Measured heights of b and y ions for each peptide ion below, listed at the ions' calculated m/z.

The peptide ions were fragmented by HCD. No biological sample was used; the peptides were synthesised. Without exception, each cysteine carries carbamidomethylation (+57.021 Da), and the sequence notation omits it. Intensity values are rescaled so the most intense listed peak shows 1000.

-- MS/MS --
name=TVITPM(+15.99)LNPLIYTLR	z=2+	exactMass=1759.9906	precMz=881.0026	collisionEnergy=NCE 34
	175.119 , 303 (y1)
	201.123 , 1000 (b2)
	288.203 , 64 (y2)
	314.207 , 249 (b3)
	389.251 , 81 (y3)
	415.255 , 99 (b4)
	438.271 , 56 (y7^2)
	552.314 , 264 (y4)
	665.398 , 90 (y5)
	673.879 , 275 (y11^2)
	724.403 , 71 (y12^2)
	778.482 , 39 (y6)
	875.535 , 740 (y7)
	989.578 , 382 (y8)
	1102.662 , 248 (y9)
	1249.697 , 57 (y10)
	1346.750 , 311 (y11)

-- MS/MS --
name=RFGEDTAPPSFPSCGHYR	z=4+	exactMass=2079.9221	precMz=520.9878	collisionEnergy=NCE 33
	175.119 , 191 (y1)
	238.124 , 58 (y3^2)
	303.138 , 33 (b5^2)
	304.177 , 55 (b2)
	338.182 , 91 (y2)
	346.650 , 34 (y5^2)
	361.198 , 51 (b3)
	389.180 , 42 (b7^2)
	390.166 , 27 (y6^2)
	403.182 , 206 (y10^3)
	435.533 , 760 (y11^3)
	438.693 , 415 (y7^2)
	475.241 , 61 (y3)
	490.241 , 201 (b4)
	512.227 , 325 (y8^2)
	532.263 , 177 (y4)
	555.743 , 98 (y9^2)
	604.269 , 614 (y10^2)
	605.268 , 735 (b5)
	652.796 , 1000 (y11^2)
	688.314 , 523 (y12^2)
	692.293 , 139 (y5)
	706.315 , 653 (b6)
	777.353 , 923 (b7)
	779.325 , 200 (y6)
	876.378 , 978 (y7)
	1023.447 , 155 (y8)
	1110.479 , 217 (y9)
	1207.531 , 96 (y10)

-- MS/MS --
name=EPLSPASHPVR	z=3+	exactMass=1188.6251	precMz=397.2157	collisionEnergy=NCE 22
	175.119 , 10 (y1)
	298.169 , 26 (y5^2)
	333.688 , 32 (y6^2)
	371.240 , 47 (y3)
	382.214 , 1000 (y7^2)
	425.730 , 517 (y8^2)
	482.272 , 180 (y9^2)
	508.299 , 13 (y4)
	595.331 , 25 (y5)
	666.368 , 18 (y6)
	763.421 , 20 (y7)

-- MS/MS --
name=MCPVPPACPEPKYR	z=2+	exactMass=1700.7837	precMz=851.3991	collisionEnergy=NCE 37
	175.119 , 148 (y1)
	292.078 , 549 (b2)
	389.131 , 100 (b3)
	475.232 , 66 (y7^2)
	559.277 , 193 (y9^2)
	563.330 , 424 (y4)
	607.803 , 647 (y10^2)
	789.425 , 303 (y6)
	949.456 , 72 (y7)
	1020.493 , 106 (y8)
	1117.546 , 270 (y9)
	1214.599 , 1000 (y10)
	1410.720 , 166 (y12)

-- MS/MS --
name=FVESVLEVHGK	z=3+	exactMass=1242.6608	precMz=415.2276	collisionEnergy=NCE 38
	147.113 , 397 (y1)
	204.134 , 439 (y2)
	247.144 , 216 (b2)
	341.193 , 1000 (y3)
	440.262 , 354 (y4)
	569.304 , 430 (y5)
	682.388 , 483 (y6)
	781.457 , 117 (y7)
	868.489 , 138 (y8)

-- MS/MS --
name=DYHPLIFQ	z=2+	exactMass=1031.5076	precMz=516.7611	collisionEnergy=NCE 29
	147.076 , 1000 (y1)
	294.145 , 694 (y2)
	407.229 , 15 (y3)
	416.156 , 522 (b3)
	443.727 , 11 (b7^2)
	513.209 , 44 (b4)
	617.366 , 27 (y5)
	626.293 , 366 (b5)
	739.377 , 857 (b6)
	754.425 , 13 (y6)
	886.446 , 418 (b7)

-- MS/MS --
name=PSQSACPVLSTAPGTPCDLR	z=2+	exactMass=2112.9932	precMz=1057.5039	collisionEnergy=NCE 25
	175.119 , 58 (y1)
	288.203 , 193 (y2)
	313.151 , 100 (b3)
	400.183 , 55 (b4)
	403.230 , 9 (y3)
	471.220 , 111 (b5)
	631.250 , 365 (b6)
	660.313 , 358 (y5)
	728.303 , 27 (b7)
	742.382 , 14 (y14^2)
	761.361 , 15 (y6)
	818.383 , 43 (y7)
	822.398 , 71 (y15^2)
	827.372 , 185 (b8)
	915.435 , 1000 (y8)
	940.456 , 254 (b9)
	965.461 , 40 (y18^2)
	986.472 , 247 (y9)
	1008.977 , 14 (y19^2)
	1027.488 , 91 (b10)
	1087.520 , 204 (y10)
	1128.535 , 73 (b11)
	1174.552 , 442 (y11)
	1199.573 , 315 (b12)
	1287.636 , 254 (y12)
	1386.705 , 31 (y13)
	1454.694 , 126 (b15)
	1483.757 , 749 (y14)
	1643.788 , 211 (y15)
	1714.825 , 61 (y16)
	1801.857 , 58 (y17)
	1826.805 , 59 (b18)

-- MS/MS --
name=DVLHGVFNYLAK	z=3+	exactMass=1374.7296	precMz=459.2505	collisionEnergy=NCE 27
	147.113 , 267 (y1)
	215.103 , 354 (b2)
	218.150 , 514 (y2)
	233.126 , 7 (b4^2)
	247.652 , 60 (y4^2)
	261.637 , 9 (b5^2)
	304.674 , 22 (y5^2)
	311.171 , 25 (b6^2)
	328.187 , 5 (b3)
	331.234 , 437 (y3)
	378.208 , 95 (y6^2)
	384.706 , 31 (b7^2)
	441.727 , 23 (b8^2)
	465.246 , 71 (b4)
	494.297 , 497 (y4)
	522.267 , 263 (b5)
	523.259 , 81 (b9^2)
	524.782 , 674 (y9^2)
	581.324 , 1000 (y10^2)
	608.340 , 521 (y5)
	621.336 , 583 (b6)
	630.859 , 59 (y11^2)
	755.409 , 315 (y6)
	768.404 , 179 (b7)
	854.477 , 57 (y7)
	882.447 , 185 (b8)
	911.499 , 514 (y8)
	1045.510 , 38 (b9)
	1048.557 , 11 (y9)

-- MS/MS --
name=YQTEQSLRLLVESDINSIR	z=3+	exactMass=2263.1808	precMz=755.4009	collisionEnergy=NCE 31
	175.119 , 110 (y1)
	292.129 , 240 (b2)
	393.177 , 25 (b3)
	489.278 , 58 (y4)
	503.751 , 61 (b8^2)
	560.293 , 27 (b9^2)
	602.362 , 156 (y5)
	707.904 , 67 (y12^2)
	717.389 , 77 (y6)
	764.446 , 26 (y13^2)
	804.421 , 149 (y7)
	807.962 , 85 (y14^2)
	871.992 , 144 (y15^2)
	933.464 , 173 (y8)
	936.513 , 210 (y16^2)
	987.037 , 1000 (y17^2)
	1006.495 , 105 (b8)
	1032.532 , 137 (y9)
	1051.066 , 28 (y18^2)
	1119.579 , 69 (b9)
	1232.663 , 29 (b10)

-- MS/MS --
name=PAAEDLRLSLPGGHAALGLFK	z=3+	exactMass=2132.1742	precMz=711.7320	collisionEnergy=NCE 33
	147.113 , 682 (y1)
	169.097 , 779 (b2)
	240.134 , 335 (b3)
	294.181 , 571 (y2)
	428.756 , 158 (y8^2)
	457.266 , 78 (y9^2)
	464.287 , 252 (y4)
	477.256 , 414 (b9^2)
	484.204 , 147 (b5)
	485.777 , 74 (y10^2)
	533.798 , 138 (b10^2)
	534.303 , 1000 (y11^2)
	577.371 , 134 (y5)
	590.846 , 98 (y12^2)
	648.408 , 237 (y6)
	707.875 , 364 (b14^2)
	719.445 , 302 (y7)
	743.394 , 363 (b15^2)
	778.913 , 301 (b16^2)
	825.496 , 390 (y16^2)
	835.455 , 119 (b17^2)
	863.965 , 412 (b18^2)
	866.473 , 85 (b8)
	883.010 , 82 (y17^2)
	920.507 , 163 (b19^2)
	947.531 , 160 (y18^2)
	953.505 , 279 (b9)
	970.547 , 219 (y10)
	983.049 , 625 (y19^2)
	1018.568 , 670 (y20^2)
	1066.589 , 557 (b10)
	1067.600 , 915 (y11)
	1277.685 , 178 (b13)